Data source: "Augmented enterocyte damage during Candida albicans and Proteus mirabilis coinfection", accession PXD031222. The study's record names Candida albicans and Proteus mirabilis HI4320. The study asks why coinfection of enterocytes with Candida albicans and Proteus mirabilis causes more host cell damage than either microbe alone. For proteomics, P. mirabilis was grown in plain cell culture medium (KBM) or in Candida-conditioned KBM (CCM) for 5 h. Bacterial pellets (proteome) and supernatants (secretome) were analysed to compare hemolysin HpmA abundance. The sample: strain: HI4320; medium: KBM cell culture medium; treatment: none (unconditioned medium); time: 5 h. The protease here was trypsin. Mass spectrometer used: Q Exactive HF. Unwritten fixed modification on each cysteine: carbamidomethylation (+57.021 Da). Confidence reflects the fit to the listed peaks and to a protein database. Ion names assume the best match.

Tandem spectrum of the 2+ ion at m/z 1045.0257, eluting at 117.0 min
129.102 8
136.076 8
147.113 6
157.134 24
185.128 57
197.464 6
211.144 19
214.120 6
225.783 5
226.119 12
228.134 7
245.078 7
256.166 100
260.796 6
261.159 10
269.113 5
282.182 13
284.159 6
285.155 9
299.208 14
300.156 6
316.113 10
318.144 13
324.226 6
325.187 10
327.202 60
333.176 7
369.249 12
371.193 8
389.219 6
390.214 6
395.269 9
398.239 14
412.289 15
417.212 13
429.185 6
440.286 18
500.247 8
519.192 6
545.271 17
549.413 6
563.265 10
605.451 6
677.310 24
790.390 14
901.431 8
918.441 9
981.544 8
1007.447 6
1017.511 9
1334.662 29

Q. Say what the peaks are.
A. 147.113 y1 +K | 333.176 y3 +DA | 563.265 y5 +TE | 677.310 y6 +N | 790.390 y7 +L | 918.441 y8 +Q | 1017.511 y9 +V | 1334.662 y12 +PGY | 185.128 b2 +AL | 256.166 b3 +A | 327.202 b4 +A | 440.286 b5 +L | 129.102 y1-H2O | 901.431 y8-NH3 | 157.134 a2 | 299.208 a4 | 412.289 a5 | 228.134 internal VQ | 245.078 internal DE | 300.156 internal LAD | 316.113 internal ADE | 318.144 internal PGY | 369.249 internal LAAL | 371.193 internal ALAD | 417.212 internal PGYV | 545.271 internal PGYVQ | 136.076 Y immonium

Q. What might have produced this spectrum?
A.
1. ALAALADEPGYVQLNTEDAK [high, 99%]

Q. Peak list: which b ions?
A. b2, b3, b4 and b5.

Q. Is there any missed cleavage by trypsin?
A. Missed sites: 0.

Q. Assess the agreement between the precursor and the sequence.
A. The calculated m/z equals 1045.0260; accordingly, the error equals -0.3 ppm.